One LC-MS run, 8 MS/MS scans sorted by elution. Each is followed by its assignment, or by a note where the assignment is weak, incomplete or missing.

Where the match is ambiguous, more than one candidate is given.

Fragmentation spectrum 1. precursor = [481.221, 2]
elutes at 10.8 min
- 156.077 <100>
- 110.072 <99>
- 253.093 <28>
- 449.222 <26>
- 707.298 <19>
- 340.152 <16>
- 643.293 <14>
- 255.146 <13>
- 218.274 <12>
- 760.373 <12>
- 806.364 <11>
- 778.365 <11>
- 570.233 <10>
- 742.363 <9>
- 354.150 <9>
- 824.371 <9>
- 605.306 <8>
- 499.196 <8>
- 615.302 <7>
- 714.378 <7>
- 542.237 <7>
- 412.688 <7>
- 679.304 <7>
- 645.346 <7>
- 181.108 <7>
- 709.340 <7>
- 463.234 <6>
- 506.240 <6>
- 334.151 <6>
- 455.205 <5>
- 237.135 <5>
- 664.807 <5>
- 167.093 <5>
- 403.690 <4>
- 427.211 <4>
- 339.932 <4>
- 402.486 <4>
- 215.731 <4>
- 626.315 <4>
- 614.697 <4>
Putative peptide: HDVM[Oxidation]AHVH
How sure: 99%
Share of listed intensity explained: 80%; Backbone bonds with an ion: 6 of 7; Organism: Homo sapiens
Marked peaks: imm H at 110.072, y1 at 156.077, y2-H2O at 237.135, b2 at 253.093, y2 at 255.146, b3-H2O at 334.151, b6++ at 354.150, b7++ at 403.690, y7++ at 412.688, p-CH4SO++ at 449.222, internal-VM[Oxidation]AH at 455.205, y4 at 463.234, b4 at 499.196, a5 at 542.237, b5 at 570.233, b6-CH4SO at 643.293, y6-CH4SO at 645.346, b6 at 707.298, y6 at 709.340, b7-CH4SO at 742.363, y7-CH4SO at 760.373, a7 at 778.365, b7 at 806.364, y7 at 824.371

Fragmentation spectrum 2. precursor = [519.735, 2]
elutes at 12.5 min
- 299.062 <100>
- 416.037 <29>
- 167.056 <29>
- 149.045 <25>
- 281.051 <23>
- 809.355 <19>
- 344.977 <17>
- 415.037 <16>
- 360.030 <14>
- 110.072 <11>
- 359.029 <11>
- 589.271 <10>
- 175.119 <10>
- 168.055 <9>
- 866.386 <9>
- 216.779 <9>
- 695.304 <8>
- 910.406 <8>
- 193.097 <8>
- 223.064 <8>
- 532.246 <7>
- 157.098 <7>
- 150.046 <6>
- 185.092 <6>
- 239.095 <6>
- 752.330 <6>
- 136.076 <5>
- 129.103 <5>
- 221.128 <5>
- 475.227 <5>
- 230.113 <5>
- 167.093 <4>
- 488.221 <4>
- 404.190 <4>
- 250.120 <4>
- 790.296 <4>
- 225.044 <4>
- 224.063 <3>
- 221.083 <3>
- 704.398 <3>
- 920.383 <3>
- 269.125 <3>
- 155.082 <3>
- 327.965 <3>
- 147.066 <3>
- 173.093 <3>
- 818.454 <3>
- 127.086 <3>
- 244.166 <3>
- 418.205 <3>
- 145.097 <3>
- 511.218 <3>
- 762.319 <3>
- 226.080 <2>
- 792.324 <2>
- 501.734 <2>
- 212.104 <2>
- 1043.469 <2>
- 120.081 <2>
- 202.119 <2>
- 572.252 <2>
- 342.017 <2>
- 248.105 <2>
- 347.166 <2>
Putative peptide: ATNYNAGD[Carbamidomethyl]R
How sure: 30%
Runners-up: [Carbamidomethyl]-ATNYNAGDR 10%; another sequence or form 60%
Marked peaks (best match): imm Y at 136.076, a2 at 145.097, b2-H2O at 155.082, b2 at 173.093, y1 at 175.119, b3-H2O at 269.125, y2 at 347.166, y3 at 404.190, y4 at 475.227, p-NH3++ at 511.218, y5-NH3 at 572.252, y5 at 589.271, y6 at 752.330, y7 at 866.386

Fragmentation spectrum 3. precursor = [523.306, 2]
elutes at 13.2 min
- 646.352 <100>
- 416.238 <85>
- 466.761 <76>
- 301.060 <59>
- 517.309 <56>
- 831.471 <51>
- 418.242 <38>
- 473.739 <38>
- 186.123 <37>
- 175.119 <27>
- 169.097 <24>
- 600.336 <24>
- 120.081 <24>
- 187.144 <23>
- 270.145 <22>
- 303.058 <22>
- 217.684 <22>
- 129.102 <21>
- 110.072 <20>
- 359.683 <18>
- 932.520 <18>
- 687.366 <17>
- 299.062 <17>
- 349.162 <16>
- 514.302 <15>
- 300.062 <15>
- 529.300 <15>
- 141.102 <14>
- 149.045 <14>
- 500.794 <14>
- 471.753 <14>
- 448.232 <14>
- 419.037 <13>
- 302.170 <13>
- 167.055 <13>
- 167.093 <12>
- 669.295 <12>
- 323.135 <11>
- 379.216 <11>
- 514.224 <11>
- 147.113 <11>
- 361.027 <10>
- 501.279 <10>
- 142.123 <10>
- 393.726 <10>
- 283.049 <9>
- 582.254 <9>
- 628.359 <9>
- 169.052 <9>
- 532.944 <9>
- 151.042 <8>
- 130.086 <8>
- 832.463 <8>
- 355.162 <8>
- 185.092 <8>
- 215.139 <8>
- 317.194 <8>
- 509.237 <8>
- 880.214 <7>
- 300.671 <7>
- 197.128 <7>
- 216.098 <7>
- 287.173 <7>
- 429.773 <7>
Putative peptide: LTK[Carbamidomethyl]EVTAAR
How sure: 75%
Runners-up: another sequence or form 25%
Marked peaks: y1 at 175.119, a2 at 187.144, b2-H2O at 197.128, b2 at 215.139, internal-TK[Carbamidomethyl] at 287.173, y3 at 317.194, y7++ at 416.238, y4 at 418.242, y8++ at 466.761, p-H2O++ at 514.302, y5 at 517.309, b4 at 529.300, y6 at 646.352, y7 at 831.471, y8 at 932.520

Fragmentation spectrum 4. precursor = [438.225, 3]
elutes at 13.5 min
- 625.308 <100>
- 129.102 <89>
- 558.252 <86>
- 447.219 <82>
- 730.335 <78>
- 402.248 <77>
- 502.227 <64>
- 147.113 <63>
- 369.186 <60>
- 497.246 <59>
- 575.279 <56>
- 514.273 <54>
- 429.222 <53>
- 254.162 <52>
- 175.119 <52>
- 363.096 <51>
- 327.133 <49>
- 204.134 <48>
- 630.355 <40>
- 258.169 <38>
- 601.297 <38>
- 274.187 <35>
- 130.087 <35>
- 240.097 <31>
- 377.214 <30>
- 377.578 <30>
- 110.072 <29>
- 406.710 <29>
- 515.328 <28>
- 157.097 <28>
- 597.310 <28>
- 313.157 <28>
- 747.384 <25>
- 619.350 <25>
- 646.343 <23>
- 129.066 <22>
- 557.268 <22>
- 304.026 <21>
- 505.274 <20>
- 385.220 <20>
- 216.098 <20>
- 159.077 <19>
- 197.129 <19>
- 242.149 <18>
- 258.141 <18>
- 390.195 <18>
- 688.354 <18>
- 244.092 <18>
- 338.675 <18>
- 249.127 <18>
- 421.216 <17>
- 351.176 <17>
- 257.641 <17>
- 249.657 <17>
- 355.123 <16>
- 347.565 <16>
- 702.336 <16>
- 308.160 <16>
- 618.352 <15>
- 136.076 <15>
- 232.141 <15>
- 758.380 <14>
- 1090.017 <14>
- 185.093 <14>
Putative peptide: RPDQQLQGE[Carbamidomethyl]GK
How sure: 90%
Share of listed intensity explained: 40%; Backbone bonds with an ion: 9 of 10; Organism: Homo sapiens
Marked peaks: y1-H2O at 129.102, y1-NH3 at 130.087, y1 at 147.113, y2 at 204.134, b4++ at 249.127, b2 at 254.162, b5++ at 313.157, b3-H2O at 351.176, b3 at 369.186, y3 at 390.195, y4 at 447.219, b4 at 497.246, y5-H2O at 557.268, y5-NH3 at 558.252, y5 at 575.279, a5 at 597.310, b5 at 625.308, y6 at 688.354

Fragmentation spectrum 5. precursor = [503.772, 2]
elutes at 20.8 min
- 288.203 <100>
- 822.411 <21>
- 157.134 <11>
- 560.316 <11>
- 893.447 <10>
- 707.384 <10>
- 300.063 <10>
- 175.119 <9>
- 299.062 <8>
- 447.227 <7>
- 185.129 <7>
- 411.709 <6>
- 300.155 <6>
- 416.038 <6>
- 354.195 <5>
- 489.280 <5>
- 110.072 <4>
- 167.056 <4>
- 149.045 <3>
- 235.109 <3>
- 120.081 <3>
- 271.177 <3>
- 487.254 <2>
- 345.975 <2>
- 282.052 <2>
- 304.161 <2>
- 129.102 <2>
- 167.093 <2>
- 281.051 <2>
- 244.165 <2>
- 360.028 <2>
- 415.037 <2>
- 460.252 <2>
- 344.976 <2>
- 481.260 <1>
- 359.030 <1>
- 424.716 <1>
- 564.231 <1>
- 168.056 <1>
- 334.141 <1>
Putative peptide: LADFAK[Carbamidomethyl]ER
How sure: 70%
Runners-up: another sequence or form 30%
Marked peaks: imm F at 120.081, a2 at 157.134, y1 at 175.119, b2 at 185.129, b3 at 300.155, y2 at 304.161, internal-ADF at 334.141, y5++ at 354.195, y6++ at 411.709, b4 at 447.227, y3 at 489.280, y4 at 560.316, y5 at 707.384, y6 at 822.411, y7 at 893.447

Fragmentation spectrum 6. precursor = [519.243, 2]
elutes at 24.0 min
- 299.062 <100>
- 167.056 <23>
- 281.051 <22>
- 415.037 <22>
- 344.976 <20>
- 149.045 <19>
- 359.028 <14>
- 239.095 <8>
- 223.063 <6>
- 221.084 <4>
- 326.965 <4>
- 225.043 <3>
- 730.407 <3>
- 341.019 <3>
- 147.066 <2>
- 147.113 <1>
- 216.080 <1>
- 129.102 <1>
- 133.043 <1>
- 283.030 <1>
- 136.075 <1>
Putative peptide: C[Carbamidomethyl]M[Oxidation]DLQNLK
How sure: 70%
Runners-up: another sequence or form 30%
Marked peaks: y1-H2O at 129.102, a1 at 133.043, y1 at 147.113, y6 at 730.407

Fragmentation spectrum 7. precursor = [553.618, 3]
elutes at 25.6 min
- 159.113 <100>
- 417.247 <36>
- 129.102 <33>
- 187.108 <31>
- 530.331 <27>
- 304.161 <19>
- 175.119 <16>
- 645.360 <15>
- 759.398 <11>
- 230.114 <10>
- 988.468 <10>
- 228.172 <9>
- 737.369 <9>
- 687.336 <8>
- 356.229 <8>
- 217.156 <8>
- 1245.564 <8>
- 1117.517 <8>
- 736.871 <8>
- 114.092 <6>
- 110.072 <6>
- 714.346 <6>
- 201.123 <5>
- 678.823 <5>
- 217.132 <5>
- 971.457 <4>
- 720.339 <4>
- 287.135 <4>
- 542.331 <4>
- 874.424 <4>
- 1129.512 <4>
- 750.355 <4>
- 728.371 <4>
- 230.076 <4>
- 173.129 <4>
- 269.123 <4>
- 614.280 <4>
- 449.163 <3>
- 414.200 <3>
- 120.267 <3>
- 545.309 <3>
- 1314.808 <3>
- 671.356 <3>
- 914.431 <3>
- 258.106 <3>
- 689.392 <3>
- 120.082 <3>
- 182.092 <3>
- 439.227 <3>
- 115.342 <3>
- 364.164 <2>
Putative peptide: SVVKQEGGDNDLIER
How sure: 99%
Share of listed intensity explained: 72%; Backbone bonds with an ion: 12 of 14; Organism: Homo sapiens
Marked peaks: a2 at 159.113, y1 at 175.119, b2 at 187.108, internal-VK at 228.172, internal-DN at 230.076, y2-NH3 at 287.135, y2 at 304.161, internal-VKQ at 356.229, y3 at 417.247, y4 at 530.331, b5 at 542.331, y11-H2O++ at 614.280, y5 at 645.360, y12-NH3++ at 678.823, y12++ at 687.336, y13++ at 736.871, y13++ isotope at 737.369, y6 at 759.398, y7 at 874.424, y8-NH3 at 914.431, y9-NH3 at 971.457, y9 at 988.468, y10 at 1117.517, b11 at 1129.512, y11 at 1245.564

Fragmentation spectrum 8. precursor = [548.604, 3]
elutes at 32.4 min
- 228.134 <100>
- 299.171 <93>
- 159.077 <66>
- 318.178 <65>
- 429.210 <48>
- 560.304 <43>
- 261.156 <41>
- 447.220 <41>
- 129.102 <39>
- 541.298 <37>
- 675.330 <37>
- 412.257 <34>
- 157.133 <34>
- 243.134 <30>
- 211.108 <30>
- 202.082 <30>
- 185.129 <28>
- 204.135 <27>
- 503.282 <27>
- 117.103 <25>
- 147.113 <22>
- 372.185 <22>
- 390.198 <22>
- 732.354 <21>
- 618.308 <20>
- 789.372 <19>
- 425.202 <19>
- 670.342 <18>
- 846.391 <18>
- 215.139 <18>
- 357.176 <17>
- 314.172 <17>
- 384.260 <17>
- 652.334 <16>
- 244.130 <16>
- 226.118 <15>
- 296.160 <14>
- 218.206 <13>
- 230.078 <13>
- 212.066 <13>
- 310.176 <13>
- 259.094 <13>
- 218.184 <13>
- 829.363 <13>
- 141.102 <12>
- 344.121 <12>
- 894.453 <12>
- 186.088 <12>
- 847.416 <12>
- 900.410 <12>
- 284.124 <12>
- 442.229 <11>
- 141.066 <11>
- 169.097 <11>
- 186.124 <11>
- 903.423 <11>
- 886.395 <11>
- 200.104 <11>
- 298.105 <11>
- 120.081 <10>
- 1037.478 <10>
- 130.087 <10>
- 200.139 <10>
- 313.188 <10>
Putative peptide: VQALEEANNDLE[Carbamidomethyl]NK
How sure: 50%
Runners-up: VQALEEANND[Carbamidomethyl]LENK 15%; VQALEE[Carbamidomethyl]ANNDLENK 5%; another sequence or form 30%
Marked peaks (best match): y1-H2O at 129.102, y1-NH3 at 130.087, y1 at 147.113, internal-AL-CO at 157.133, internal-AL at 185.129, internal-AN at 186.088, internal-QA at 200.104, a2 at 200.139, internal-ND-CO at 202.082, b2-NH3 at 211.108, internal-LE-CO at 215.139, b2 at 228.134, internal-ND at 230.078, internal-LE at 243.134, y2-NH3 at 244.130, internal-EE at 259.094, y2 at 261.156, internal-ALE-H2O at 296.160, b3 at 299.171, internal-QAL at 313.188, internal-ALE at 314.172, internal-NND at 344.121, a4 at 384.260, b4 at 412.257, y3-H2O at 429.210, internal-QALE at 442.229, y3 at 447.220, b5 at 541.298, y4 at 560.304, b6-H2O at 652.334, b6 at 670.342, y5 at 675.330, y6 at 789.372, y7-NH3 at 886.395, y7 at 903.423

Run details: The sample was taken from Homo sapiens. The protease used was trypsin. The peptide ions were fragmented by HCD; the mass spectrometer was Q Exactive.